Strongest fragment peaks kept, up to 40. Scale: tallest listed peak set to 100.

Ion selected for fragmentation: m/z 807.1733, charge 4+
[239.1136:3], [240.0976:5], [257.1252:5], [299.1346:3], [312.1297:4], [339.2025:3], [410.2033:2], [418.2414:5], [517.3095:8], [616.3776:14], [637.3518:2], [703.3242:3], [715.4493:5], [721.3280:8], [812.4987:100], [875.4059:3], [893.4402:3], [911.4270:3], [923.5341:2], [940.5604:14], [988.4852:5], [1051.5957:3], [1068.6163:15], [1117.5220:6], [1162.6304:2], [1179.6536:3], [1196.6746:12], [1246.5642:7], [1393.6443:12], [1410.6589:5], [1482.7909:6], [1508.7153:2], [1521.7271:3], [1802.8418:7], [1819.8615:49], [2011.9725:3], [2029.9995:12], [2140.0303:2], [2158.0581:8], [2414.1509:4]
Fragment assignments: 257.1252 -> internal QQ; 299.1346 -> internal PSN; 312.1297 -> b3; 339.2025 -> internal PLQ; 410.2033 -> internal PPNT; 418.2414 -> y4; 517.3095 -> y5; 616.3776 -> y6; 715.4493 -> y7; 721.3280 -> b7; 812.4987 -> y8; 875.4059 -> b9; 923.5341 -> y9-17; 940.5604 -> y9; 988.4852 -> b10; 1051.5957 -> y10-17; 1068.6163 -> y10; 1117.5220 -> b11; 1179.6536 -> y11-17; 1196.6746 -> y11; 1246.5642 -> b12; 1393.6443 -> b13; 1521.7271 -> b14; 1802.8418 -> b17-17; 1819.8615 -> b17; 2011.9725 -> b19-18; 2029.9995 -> b19; 2140.0303 -> b20-18; 2158.0581 -> b20
Putative peptide: SSHPPNTPGLEEFKPSNPLQQQPVVVTAAR (confidence 0.99)
Mods: none | Elemental formula: C142H225N41O45 | Precursor error: +1.9 ppm | Protein match: SEC7 domain-containing protein (SMACR_09048, A0A8S8ZE57) | Residues: 1603-1632 | Organism: Sordaria macrospora | Precursor neutral mass: 3224.664 Da | Peptide ends: one end was not made by the enzyme | Stretches of unproven order: S1-H3, P4-T7, P8-G9, P15-N17, P18-L19, T27-R30

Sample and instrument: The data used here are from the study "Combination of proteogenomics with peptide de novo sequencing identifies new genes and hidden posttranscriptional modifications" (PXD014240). The origin of the sample is Sordaria macrospora. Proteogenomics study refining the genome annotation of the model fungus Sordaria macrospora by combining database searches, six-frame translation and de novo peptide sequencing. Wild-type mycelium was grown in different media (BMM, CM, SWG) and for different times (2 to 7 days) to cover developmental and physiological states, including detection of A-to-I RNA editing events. The peptides result from digestion with trypsin.